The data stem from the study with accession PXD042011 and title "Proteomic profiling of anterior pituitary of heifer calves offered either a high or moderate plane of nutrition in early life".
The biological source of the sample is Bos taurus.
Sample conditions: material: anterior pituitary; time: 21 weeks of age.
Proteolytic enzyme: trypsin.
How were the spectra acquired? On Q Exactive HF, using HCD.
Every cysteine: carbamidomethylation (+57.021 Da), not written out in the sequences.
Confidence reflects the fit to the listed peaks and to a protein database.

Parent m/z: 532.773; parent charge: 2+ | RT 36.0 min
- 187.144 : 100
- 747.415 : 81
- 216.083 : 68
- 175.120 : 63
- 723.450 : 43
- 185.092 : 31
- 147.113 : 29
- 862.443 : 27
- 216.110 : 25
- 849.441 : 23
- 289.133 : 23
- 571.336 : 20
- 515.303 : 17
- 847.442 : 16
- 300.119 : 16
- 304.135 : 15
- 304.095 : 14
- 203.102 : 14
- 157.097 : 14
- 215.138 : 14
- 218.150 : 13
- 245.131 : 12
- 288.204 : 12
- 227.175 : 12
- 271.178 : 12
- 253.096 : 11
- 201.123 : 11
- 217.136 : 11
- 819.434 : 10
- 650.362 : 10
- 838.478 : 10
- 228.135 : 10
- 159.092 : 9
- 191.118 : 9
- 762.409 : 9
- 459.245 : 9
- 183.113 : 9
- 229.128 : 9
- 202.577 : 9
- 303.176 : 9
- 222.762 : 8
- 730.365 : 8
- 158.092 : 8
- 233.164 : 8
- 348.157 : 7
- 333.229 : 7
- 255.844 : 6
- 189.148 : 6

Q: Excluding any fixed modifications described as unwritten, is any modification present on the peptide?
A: No reportable modification.

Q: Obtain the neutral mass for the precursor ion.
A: 1063.531 Da, calculated as (m/z − 1.00728) × 2.

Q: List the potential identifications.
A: TTDPNTLFR [probable]

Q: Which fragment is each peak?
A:
y1	175.120
y5	650.362
y6	747.415
y7	862.443
b2	203.102
y1-NH3	158.092
b2-H2O	185.092
b3-H2O	300.119